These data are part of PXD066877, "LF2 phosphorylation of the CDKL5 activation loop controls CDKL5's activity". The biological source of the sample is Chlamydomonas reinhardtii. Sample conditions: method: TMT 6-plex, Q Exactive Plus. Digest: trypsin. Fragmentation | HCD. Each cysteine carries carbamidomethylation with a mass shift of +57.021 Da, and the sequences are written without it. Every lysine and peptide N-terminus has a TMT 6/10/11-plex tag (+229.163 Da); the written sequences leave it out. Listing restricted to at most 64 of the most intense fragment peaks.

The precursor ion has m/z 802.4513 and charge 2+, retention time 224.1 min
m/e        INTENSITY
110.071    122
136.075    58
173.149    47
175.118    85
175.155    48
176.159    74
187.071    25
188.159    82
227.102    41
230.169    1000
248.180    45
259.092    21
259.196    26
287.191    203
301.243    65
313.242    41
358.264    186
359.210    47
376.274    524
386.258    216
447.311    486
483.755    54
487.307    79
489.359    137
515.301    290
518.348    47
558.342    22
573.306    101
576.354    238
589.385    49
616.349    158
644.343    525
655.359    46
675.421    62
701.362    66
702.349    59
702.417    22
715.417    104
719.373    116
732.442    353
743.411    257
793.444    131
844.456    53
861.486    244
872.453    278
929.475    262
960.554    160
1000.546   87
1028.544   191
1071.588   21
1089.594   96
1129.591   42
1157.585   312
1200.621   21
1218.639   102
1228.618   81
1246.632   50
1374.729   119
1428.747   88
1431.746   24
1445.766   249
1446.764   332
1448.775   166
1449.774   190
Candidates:
1) GVEQ[Deamidated]VEGVEAK | 0.99
Peaks accounted for: 187.07 is int. EG | 230.17 is intact tag | 259.09 is int. EQ[Deamidated] | 259.20 is a1 | 287.19 is b1 | 358.26 is a2 | 376.27 is y1 | 386.26 is b2 | 447.31 is y2 | 487.31 is a3 | 515.30 is b3 | 558.34 is y3-H2O | 576.35 is y3 | 616.35 is a4 | 644.34 is b4 | 675.42 is y4 | 715.42 is y5-NH3 | 732.44 is y5 | 743.41 is b5 | 793.44 is precursor-H2O++ | 844.46 is y6-NH3 | 861.49 is y6 | 872.45 is b6 | 929.48 is b7 | 960.55 is y7 | 1000.55 is a8 | 1028.54 is b8 | 1071.59 is y8-H2O | 1089.59 is y8 | 1129.59 is a9 | 1157.59 is b9 | 1200.62 is y9-H2O | 1218.64 is y9 | 1228.62 is b10